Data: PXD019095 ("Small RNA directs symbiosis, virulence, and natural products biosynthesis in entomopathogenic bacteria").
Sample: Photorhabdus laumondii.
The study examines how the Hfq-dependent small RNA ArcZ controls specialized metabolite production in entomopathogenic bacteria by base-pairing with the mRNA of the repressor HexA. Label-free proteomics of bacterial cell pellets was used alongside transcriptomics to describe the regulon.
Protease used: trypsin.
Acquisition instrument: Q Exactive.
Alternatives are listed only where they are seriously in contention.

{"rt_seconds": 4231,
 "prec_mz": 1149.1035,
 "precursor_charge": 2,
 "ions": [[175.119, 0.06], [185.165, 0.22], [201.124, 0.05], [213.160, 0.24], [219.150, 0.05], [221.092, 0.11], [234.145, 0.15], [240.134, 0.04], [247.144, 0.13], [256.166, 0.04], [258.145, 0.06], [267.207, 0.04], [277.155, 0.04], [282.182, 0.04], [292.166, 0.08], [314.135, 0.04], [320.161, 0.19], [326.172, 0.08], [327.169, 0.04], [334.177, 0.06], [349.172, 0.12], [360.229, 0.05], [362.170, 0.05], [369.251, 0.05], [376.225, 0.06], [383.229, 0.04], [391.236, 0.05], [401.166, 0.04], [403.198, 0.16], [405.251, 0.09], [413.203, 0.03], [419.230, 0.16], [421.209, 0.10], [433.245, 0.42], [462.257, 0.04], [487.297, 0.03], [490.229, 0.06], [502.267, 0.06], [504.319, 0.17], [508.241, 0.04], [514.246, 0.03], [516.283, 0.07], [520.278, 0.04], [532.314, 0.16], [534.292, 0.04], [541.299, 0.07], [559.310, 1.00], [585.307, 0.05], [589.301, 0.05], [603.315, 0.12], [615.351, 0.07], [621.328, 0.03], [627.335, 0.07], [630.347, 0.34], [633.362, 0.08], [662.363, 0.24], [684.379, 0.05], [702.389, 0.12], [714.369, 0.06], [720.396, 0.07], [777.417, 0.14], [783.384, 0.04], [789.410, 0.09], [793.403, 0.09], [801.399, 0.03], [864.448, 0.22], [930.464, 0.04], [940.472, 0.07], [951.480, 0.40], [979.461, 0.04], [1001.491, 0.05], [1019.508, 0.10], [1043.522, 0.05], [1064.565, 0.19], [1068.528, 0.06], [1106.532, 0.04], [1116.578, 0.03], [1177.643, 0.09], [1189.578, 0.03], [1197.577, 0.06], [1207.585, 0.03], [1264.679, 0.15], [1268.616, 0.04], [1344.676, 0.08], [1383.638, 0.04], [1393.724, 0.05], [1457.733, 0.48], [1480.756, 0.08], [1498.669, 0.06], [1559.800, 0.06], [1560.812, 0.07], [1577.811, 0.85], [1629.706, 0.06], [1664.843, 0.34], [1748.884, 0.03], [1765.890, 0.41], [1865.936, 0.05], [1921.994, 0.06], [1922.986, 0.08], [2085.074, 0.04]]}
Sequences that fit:
1. VIYGVTSPSESLLSSFAPLDSK [99%]
Elemental formula: C104H165N23O35
Error: +3.7 ppm
Cleavages seen: 19 of 21
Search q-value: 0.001
From protein: DUF4156 domain-containing protein (GPY51_18430, A0A6L9JPJ8)
Residues: 84-105
Measured neutral mass: 2296.192 Da
Specificity: one end was not made by the enzyme
Peak annotations: y5 = 559.310, y15 = 1577.811, b4 = 433.245, y17 = 1765.890, y9 = 951.480, y6 = 630.347, y16 = 1664.843, b2 = 213.160, a2 = 185.165, y8 = 864.448, y10 = 1064.565, int. YGV = 320.161, a5 = 504.319, b5 = 532.314, int. SFAP = 403.198, y12 = 1264.679, y2 = 234.145, y7 = 777.417, b7-H2O = 702.389, y3 = 349.172, int. YG = 221.092, int. YGVT = 421.209, y11 = 1177.643, a4 = 405.251, y15^2 = 789.410, y19 13C = 1922.986, b6 = 633.362, y14 = 1480.756, int. PLD = 326.172, y5-H2O = 541.299, b6-H2O = 615.351, int. PSESLL = 627.335, b7 = 720.396, y15-H2O 13C = 1560.812, y19 = 1921.994, int. IYG = 334.177, y15-H2O = 1559.800, b3 = 376.225, int. GVT = 258.145, int. VT = 201.124, y13 = 1393.724, int. IY = 277.155, int. APL = 282.182, int. PLD 13C = 327.169, int. GVT-H2O = 240.134, int. PSE = 314.135, y4 = 462.257, int. SPSE = 401.166, int. PLDS = 413.203, int. PSESL = 514.246